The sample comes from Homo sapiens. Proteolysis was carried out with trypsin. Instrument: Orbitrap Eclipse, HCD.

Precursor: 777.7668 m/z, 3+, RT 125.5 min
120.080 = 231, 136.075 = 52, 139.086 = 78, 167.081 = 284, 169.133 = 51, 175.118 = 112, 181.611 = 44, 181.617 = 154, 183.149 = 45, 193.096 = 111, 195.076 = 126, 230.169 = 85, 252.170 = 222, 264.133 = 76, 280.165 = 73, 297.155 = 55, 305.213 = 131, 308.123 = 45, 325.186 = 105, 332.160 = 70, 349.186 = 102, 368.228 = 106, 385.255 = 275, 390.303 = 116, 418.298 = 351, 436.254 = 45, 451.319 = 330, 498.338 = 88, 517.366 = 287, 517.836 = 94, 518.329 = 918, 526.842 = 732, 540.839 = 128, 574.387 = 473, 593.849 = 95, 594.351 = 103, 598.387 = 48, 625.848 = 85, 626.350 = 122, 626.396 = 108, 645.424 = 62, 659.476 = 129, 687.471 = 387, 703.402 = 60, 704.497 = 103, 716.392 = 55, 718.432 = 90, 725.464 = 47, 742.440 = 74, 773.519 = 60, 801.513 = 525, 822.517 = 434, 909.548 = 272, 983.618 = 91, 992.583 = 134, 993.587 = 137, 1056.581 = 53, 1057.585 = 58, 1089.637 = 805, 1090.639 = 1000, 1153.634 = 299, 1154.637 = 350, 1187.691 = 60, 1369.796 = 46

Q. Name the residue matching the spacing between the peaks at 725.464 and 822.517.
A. The separation is 97.053, consistent with proline (P) at residue mass 97.053.

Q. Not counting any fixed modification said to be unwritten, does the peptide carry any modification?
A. Yes. Modification(s): a TMTpro tag on the N-terminus, phosphorylation on S7 and oxidation on M10.

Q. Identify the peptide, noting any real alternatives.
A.
- [+304.2071]-LVGLNLS[+79.9663]PPM[+15.9949]SPVQLPLR (almost certain)

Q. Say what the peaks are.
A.
  175.118 y1
  385.255 y3
  498.338 y4
  626.396 y5
  725.464 y6
  822.517 y7
  909.548 y8
  1056.581 y9
  1153.634 y10
  625.848 y11^2+
  418.298 b1
  517.366 b2
  574.387 b3
  687.471 b4
  801.513 b5
  368.228 y3-17
  992.583 y9-64
  1089.637 y10-64
  593.849 y11-64^2+
  983.618 b7-98
  390.303 a1
  659.476 a4
  773.519 a5
  325.186 int PVQ
  305.213 cleaved tag
  594.351 y11-64^2+ isotope
  626.350 y11^2+ isotope
  993.587 y9-64 isotope
  1057.585 y9 isotope
  1090.639 y10-64 isotope
  1154.637 y10 isotope